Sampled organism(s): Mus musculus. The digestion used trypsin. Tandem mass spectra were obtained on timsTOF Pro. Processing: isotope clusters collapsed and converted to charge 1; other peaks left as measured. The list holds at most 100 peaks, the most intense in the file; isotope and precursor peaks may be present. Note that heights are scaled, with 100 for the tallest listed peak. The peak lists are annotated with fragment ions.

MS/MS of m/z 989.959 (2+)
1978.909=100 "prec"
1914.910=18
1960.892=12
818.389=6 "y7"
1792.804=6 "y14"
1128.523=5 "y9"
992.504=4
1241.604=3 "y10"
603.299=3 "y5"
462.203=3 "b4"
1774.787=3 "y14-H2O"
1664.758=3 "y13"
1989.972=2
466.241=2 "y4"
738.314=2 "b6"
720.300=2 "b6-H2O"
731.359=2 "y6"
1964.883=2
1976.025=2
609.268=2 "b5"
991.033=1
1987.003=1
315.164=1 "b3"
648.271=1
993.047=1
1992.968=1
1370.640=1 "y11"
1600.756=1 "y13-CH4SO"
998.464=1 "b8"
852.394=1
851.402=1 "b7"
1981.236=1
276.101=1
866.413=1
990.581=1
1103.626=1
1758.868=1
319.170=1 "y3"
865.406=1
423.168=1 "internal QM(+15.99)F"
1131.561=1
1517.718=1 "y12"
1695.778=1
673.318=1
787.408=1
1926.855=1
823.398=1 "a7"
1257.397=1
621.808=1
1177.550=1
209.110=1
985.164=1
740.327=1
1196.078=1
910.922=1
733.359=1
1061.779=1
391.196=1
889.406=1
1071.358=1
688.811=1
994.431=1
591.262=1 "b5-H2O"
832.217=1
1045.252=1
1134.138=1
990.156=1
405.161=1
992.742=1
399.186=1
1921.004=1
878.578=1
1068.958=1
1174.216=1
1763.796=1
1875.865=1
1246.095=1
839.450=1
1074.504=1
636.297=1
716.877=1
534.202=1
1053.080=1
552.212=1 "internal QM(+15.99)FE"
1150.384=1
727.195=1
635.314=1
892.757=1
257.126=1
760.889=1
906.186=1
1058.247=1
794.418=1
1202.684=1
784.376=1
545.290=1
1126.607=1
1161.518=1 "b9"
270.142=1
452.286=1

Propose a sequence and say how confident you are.
SVQM(+15.99)FELFYSQHFSGR
Chance of being right: 99%
Other candidates: nothing close

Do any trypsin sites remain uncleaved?
No.

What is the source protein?
Cullin-2 (Cul2, Q9D4H8), residues 536 to 551.